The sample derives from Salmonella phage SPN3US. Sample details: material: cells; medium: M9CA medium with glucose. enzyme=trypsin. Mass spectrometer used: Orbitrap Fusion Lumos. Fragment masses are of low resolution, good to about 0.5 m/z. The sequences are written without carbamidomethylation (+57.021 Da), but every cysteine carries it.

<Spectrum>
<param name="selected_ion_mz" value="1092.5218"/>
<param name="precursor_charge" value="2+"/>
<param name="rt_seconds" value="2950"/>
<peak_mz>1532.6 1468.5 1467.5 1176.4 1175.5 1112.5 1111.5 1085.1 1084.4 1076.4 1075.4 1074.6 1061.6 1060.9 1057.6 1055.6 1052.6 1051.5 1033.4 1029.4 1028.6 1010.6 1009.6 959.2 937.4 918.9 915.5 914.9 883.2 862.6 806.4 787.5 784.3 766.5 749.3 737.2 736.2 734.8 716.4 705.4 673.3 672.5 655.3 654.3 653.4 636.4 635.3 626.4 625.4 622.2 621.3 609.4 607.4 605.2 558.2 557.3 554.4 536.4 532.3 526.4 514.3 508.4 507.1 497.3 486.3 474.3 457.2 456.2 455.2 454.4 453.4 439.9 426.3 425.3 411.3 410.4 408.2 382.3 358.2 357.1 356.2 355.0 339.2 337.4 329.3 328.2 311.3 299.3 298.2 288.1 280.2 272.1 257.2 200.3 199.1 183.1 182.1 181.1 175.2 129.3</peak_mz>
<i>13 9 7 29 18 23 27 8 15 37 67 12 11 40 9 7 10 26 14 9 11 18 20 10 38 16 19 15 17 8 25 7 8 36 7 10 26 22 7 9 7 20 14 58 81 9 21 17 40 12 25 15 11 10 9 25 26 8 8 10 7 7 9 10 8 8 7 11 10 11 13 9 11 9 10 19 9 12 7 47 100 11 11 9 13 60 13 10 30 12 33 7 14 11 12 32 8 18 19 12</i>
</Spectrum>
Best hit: KAGVPTVPGSDGPLGDDM[+15.9949]NANR 0.99
Calculated monoisotopic mass: 2183.0277 Da
Precursor mass error: +0.6 ppm
Cleavages seen: 11 of 21
Observed mass: 2183.029 Da
Residues whose order the peaks leave open: A2-G3, P8-D11, G12-D16, N19-N21
Annotation: y1 175.2, y4 474.3, y5 621.3, y6 736.2, y11 1175.5, y15^2 766.5, y18^2 914.9, y21^2 1028.6, b3 257.2, b4 356.2, b5 453.4, b6 554.4, b7 653.4, b11 1009.6, y2-NH3 272.1, y4-H2O 456.2, b2-NH3 183.1, b4-NH3 339.2, b7-H2O 635.3, a4 328.2, a5 425.3, a7 625.4, y5 isotope 622.2, y6 isotope 737.2